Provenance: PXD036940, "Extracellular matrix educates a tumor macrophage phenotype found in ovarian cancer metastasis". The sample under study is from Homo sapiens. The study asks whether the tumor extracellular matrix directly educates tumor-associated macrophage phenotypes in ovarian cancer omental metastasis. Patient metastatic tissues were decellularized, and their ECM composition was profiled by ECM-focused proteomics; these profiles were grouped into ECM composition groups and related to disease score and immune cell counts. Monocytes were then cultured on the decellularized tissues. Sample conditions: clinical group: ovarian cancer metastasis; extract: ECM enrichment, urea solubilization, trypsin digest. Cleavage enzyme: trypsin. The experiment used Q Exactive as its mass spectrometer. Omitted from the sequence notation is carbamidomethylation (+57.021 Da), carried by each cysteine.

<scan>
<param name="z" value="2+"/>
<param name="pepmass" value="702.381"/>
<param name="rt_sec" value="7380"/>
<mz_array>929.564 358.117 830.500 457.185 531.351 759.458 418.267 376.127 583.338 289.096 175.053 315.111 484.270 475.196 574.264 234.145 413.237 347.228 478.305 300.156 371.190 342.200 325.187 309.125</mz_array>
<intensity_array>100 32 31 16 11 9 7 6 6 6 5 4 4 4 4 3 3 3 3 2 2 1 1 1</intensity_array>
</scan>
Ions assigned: 234.145: y2 | 347.228: y3 | 418.267: y4 | 531.351: y5 | 759.458: y7 | 830.500: y8 | 929.564: y9 | 175.053: b1 | 289.096: b2 | 376.127: b3 | 475.196: b4 | 574.264: b5 | 358.117: b3-H2O | 457.185: b4-H2O | 300.156: int(ALD) | 342.200: int(LDL) | 413.237: int(ALDL)
Matches:
* (+43.01)-MNSVVALDLAISK [0.90]
PTMs: carbamylation on the N-terminus; Explained intensity: 92%; Cleavages seen: 10 of 12; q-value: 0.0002; Organism: Homo sapiens; Order not fixed by the main ion series: L7-D8, S12-K13